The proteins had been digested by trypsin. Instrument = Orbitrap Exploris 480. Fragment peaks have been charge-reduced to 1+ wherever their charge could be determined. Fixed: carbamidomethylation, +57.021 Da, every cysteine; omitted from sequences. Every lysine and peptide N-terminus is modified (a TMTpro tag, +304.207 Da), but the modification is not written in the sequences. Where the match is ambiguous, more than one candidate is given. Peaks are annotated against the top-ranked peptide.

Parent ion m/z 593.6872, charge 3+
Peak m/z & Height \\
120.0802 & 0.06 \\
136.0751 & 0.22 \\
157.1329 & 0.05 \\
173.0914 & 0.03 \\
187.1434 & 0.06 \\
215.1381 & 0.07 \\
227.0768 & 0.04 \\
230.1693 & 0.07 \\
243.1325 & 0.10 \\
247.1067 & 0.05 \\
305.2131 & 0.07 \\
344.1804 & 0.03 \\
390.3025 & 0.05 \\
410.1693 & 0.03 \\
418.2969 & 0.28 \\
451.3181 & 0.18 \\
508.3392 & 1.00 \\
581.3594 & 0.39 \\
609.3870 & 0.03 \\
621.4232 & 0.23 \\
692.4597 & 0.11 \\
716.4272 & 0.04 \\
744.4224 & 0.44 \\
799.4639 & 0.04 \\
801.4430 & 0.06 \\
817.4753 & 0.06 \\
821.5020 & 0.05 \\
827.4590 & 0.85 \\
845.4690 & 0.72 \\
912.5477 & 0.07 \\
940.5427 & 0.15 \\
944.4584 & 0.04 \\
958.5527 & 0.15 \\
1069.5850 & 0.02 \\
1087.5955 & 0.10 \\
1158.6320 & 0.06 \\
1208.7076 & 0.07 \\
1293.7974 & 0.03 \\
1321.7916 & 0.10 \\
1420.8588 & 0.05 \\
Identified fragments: y1 at 451.3181, y2 at 508.3392, y3 at 621.4232, y4 at 692.4597, y5 at 821.5020, b1 at 418.2969, b2 at 581.3594, b3 at 744.4224, b4 at 845.4690, b5 at 958.5527, b6 at 1087.5955, b7 at 1158.6320, b4-18 at 827.4590, b5-18 at 940.5427, b6-18 at 1069.5850, a1 at 390.3025, a3 at 716.4272, a4 at 817.4753, int(TL-28) at 187.1434, int(TL) at 215.1381, int(LE) at 243.1325, int(TLE) at 344.1804, imm(Y) at 136.0751, cleaved tag at 305.2131
Suggested sequence: IYYTLEALGK, probability 99%
Modifications: only the fixed ones
Elemental formula: C72[13C]14H137N13[15N]4O22
Mass error: -4.3 ppm
Explained intensity: 87%
Observed mass: 1778.040 Da
Residues the ladder does not order: none